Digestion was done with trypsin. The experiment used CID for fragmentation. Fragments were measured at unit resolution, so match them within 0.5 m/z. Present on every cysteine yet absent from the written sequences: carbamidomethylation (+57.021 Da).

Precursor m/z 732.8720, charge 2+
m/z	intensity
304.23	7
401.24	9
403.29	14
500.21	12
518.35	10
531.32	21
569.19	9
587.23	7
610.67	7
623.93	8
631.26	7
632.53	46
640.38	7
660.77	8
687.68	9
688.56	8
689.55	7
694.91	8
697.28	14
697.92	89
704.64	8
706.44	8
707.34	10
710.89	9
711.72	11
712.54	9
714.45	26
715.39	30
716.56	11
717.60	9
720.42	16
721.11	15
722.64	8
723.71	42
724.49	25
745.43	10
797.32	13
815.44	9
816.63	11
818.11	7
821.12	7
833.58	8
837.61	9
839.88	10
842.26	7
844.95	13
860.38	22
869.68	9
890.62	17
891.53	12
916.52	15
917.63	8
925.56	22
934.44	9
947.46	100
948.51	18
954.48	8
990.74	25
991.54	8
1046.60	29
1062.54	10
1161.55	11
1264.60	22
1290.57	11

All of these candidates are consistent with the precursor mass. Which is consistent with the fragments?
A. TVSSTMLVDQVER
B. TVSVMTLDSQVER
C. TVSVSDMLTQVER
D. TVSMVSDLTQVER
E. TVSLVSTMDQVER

Option D, TVSMVSDLTQVER. Matched fragment ions of the b and y series: 11 for A, 11 for B, 13 for C, 16 for D and 13 for E.

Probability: 99%
Annotation: 947.46 y8, 632.53 y5, 723.71 precursor-H2O++, 1046.60 y9, 860.38 y7, 1264.60 y11, 531.32 y4, 948.51 y8 13C, 720.42 b7, 916.52 b9-H2O, 403.29 y3, 500.21 b5-H2O, 1161.55 b11, 1290.57 b12, 518.35 b5, 745.43 y6, 1062.54 b10, 401.24 b4-H2O, 934.44 b9, 815.44 b8-H2O, 833.58 b8, 917.63 b9-H2O 13C, 304.23 y2, 587.23 b6-H2O